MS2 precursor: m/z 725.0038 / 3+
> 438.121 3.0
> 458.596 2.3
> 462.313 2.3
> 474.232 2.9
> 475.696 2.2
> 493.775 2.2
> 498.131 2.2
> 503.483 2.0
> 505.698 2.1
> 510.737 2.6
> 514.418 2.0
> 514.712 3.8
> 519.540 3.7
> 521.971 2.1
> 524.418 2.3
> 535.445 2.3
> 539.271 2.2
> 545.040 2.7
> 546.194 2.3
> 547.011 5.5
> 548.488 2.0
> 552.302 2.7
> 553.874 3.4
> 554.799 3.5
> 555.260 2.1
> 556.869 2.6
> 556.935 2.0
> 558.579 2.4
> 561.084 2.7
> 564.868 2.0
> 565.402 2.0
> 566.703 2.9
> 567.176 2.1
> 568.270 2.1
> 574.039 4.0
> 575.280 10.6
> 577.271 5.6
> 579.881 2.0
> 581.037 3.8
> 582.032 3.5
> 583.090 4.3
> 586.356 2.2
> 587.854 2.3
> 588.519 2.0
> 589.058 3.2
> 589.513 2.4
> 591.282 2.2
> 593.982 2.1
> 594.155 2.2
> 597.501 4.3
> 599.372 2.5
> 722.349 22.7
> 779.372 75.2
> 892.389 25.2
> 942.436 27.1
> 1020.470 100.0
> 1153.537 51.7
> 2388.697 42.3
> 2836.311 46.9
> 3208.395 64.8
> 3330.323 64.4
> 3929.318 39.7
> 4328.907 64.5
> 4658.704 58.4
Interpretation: YKENNEEIPNYGFTPDSR
Confidence: good
PTMs: none
Chemical formula: C95H137N25O34
Monoisotopic mass: 2171.9760 Da
Precursor error: +6.3 ppm
Species: Clostridioides difficile
Observed mass: 2171.990 Da
Order not shown by the fragments: Y1-I8, P9-N10, P15-R18
Annotated peaks: [(474.232, "y4"), (575.280, "y5 +T"), (722.349, "y6 +F"), (779.372, "y7 +G"), (942.436, "y8 +Y"), (1153.537, "y10 +PN"), (577.271, "y10^2+"), (1020.470, "b8"), (510.737, "b8^2+"), (568.270, "y10-H2O^2+")]

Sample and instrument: Organism: Clostridioides difficile 630. The sample: strain: 630; method: 15N metabolic labelling; ZIC-HILIC fractionation; nanoLC FT-ICR MS/MS. Protease: trypsin.